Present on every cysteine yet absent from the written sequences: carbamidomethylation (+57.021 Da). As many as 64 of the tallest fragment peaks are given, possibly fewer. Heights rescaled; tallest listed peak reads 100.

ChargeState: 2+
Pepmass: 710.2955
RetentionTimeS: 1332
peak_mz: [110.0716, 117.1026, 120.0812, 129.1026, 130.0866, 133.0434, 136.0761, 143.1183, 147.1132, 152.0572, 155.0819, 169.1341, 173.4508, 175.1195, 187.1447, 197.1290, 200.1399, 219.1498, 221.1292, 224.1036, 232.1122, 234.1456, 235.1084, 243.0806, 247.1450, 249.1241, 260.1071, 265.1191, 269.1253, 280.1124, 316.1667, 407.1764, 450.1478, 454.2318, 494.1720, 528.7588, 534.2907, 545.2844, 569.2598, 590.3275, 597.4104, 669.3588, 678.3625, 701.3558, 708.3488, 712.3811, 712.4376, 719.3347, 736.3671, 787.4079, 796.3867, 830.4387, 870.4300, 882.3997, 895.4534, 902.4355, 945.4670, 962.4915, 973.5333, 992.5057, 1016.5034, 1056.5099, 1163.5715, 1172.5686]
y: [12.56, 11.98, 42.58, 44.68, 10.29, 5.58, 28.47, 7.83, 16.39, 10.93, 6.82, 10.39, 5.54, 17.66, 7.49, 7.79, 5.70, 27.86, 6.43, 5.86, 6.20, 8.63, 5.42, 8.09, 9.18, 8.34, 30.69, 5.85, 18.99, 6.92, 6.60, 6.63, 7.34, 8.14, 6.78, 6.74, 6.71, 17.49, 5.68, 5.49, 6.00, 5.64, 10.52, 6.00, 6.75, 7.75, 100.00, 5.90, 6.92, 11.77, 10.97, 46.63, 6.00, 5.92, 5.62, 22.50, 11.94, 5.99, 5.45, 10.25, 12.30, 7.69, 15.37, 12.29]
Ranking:
  FECTYVDADGSR 90%
Formula: C59H86N16O23S
Mass error: -0.6 ppm
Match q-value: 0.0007
Observed mass: 1418.576 Da
Interpreted peaks: y1 175.12; y7 719.33; y8 882.40; a2 249.12; imm F 120.08; imm C(cam) 133.04; imm Y 136.08

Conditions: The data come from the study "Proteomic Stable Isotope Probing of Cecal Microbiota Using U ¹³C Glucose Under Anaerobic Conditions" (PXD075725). Proteins extracted from anaerobic cultures, FASP trypsin digestion (30 kDa filters), desalted; 1 µg peptides on XSelect CSH C18 nanoLC, 90 min gradient, Orbitrap Fusion DDA, HCD MS2 at 30,000 resolution, 5 m/z isolation window. Recorded for this sample: organism: mouse cecal microbiota; treatment: 100% U-13C glucose labelling; medium: deoxygenated M9 medium with 0.3 g/L sodium thioglycolate; setting: anaerobic incubation. The digestion used trypsin. Spectra were acquired by HCD fragmentation; the instrument was Orbitrap Fusion Lumos.